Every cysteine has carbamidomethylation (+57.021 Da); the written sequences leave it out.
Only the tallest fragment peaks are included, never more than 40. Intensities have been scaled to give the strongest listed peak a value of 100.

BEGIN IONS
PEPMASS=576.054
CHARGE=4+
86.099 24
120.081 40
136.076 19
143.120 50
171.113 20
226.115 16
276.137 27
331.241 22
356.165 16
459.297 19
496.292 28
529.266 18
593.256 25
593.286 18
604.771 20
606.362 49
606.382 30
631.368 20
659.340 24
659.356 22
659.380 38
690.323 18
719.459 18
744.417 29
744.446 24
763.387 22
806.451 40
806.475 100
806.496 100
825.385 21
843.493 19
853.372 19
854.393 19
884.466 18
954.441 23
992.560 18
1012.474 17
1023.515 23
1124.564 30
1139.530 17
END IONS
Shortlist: {"AVTGYRDPYTGQSVSLFQALK": "90%"}
Source protein: Plectin (PLEC, Q15149); Neutral mass: 2300.187 Da; Order not shown by the fragments: A1-V2, T3-D7, P8-Q12, S13-V14, Q18-K21
Peak identities: imm L/I = 86.099 | imm F = 120.081 | imm Y = 136.076 | a2 = 143.120 | b2 = 171.113 | y4 = 459.297 | y5 = 606.362 | b13-17(2+) = 690.323 | y6 = 719.459 | b7 = 763.387 | y7 = 806.475 | y9 = 992.560

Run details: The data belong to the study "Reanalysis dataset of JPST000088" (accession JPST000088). Sampled organism(s): Homo sapiens. Human dermal fibroblast proteome digested, analysed without prefractionation on a two-meter-long monolithic silica C18 capillary column coupled to a TripleTOF 5600; searched with ProteinPilot, X!Tandem and Comet at 1% FDR. Digestion: trypsin. Data acquired on TripleTOF 5600.